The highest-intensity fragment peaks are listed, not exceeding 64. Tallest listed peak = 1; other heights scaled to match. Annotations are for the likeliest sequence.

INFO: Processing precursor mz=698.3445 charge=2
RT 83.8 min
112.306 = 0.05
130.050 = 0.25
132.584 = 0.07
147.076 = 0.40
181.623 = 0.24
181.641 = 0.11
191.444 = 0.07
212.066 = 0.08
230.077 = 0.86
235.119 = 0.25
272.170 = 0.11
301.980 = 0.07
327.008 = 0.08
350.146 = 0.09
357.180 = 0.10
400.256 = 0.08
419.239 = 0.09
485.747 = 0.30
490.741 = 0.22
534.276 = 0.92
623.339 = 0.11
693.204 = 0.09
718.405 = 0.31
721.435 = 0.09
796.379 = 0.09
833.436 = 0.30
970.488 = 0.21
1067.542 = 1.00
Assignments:
272.170: y2 +PR
419.239: y3 +F
718.405: y5 +WL
833.436: y6 +D
970.488: y7 +H
485.747: y7^2
1067.542: y8 +P
534.276: y8^2
230.077: b2 +DN
212.066: b2-H2O
235.119: internal-PH
350.146: internal-PHD
796.379: internal-PHDWLF
Top hit: DNVPHDWLFPR - secure, 99%
Modified residues: none | Mass error: +0.9 ppm | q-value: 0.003 | Neutral mass: 1394.674 Da

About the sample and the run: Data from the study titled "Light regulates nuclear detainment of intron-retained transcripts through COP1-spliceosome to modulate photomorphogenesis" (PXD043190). Organism(s): Arabidopsis thaliana. Experimental condition: genotype: DCS1 overexpression (YFP tag); treatment: immunoprecipitation bait DCS1 (YFP tag). The digesting enzyme was trypsin. Run on Orbitrap Fusion, fragmented with HCD.